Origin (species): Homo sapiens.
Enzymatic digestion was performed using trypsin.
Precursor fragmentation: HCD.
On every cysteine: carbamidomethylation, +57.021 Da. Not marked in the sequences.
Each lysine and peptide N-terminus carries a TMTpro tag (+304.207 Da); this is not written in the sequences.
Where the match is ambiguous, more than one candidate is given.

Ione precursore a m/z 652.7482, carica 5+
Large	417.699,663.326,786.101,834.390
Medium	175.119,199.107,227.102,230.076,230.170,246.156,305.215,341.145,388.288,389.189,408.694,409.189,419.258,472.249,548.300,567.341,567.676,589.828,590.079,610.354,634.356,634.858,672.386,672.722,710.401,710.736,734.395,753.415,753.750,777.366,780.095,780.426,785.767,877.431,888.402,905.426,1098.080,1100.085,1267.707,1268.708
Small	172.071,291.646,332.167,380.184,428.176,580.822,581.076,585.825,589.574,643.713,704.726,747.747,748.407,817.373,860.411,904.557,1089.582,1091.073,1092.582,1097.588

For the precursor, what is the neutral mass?
Taking the proton mass 1.00728 off the m/z and then multiplying by 5 gives 3258.705 Da.

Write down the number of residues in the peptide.
Length: 21 residues.

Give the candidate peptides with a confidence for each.
NEDNGAPENSVEKPHEKPEAR [high, 99%]

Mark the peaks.
834.39 (b5), 663.33 (b3), 785.77 (y15^3), 634.86 (y8^2+i), 548.30 (b2), 905.43 (b6), 634.36 (y8^2), 419.26 (b1), 246.16 (y2), 1268.71 (y8+i), 472.25 (y4), 305.22 (whole tag), 1267.71 (y8), 877.43 (a6), 567.68 (y9^3+i), 710.40 (y13^3), 175.12 (y1), 672.72 (y12^3+i), 341.15 (int. PEN), 753.42 (y14^3), 888.40 (b6-NH3), 777.37 (b4), 610.35 (y10^3), 567.34 (y9^3), 672.39 (y12^3), 428.18 (int. PENS), 585.83 (y7^2), 904.56 (y5)

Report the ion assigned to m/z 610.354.
It is y10^3 at m/z 610.354: the last 10 residues (EKPHEKPEAR), charge 3+.

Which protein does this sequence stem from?
La-related protein 4 (LARP4, Q71RC2), residues 651 to 671.